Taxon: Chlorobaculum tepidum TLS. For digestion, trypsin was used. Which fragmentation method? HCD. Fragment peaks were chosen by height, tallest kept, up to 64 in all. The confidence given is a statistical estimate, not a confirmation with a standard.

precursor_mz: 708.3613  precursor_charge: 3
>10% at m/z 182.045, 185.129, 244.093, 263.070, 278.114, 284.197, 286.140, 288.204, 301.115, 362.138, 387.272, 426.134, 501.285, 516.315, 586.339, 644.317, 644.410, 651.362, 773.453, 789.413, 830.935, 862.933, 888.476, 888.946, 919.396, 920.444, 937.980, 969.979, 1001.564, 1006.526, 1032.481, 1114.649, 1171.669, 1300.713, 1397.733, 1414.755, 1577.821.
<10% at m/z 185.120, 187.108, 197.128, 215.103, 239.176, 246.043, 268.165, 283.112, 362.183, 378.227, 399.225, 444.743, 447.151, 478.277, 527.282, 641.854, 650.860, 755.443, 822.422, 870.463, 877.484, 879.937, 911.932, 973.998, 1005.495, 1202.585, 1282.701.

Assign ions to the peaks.
888.48	y7+
185.13	b2+
1001.56	y8+
1171.67	y10+
773.45	y6+
1300.71	y11+
263.07	internal DM(ox)
516.32	y4+
789.41	y13++
920.44	y15++
1414.76	y12+
644.41	y5+
1114.65	y9+
362.14	internal VDM(ox)
969.98	y16++
387.27	y3+
586.34	y10++
1577.82	y13+
286.14	internal AVD
288.20	y2+
862.93	y14++
830.94	y14-CH4SO++
301.12	internal NEG
244.09	internal NE
501.29	y8++
278.11	internal YN
937.98	y16-CH4SO++
284.20	b3+
1397.73	y12-NH3+
651.36	y11++ isotope
426.13	internal DM(ox)Y
650.86	y11++
641.85	y11-H2O++
399.23	b4+
1005.50	y17++
911.93	y15-NH3++
215.10	internal VD
187.11	internal VD-CO
378.23	y6-H2O++
1282.70	y11-H2O+
755.44	y6-H2O+
444.74	y7++
870.46	y7-H2O+

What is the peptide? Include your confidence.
{"IAVDM(ox)YNEGLIDEKEVLR": 0.99}

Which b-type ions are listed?
b2, b3 and b4.

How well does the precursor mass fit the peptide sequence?
m/z calculated: 708.3612. Resulting error: +0.2 ppm.

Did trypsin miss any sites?
Number missed: 1, directly after K14.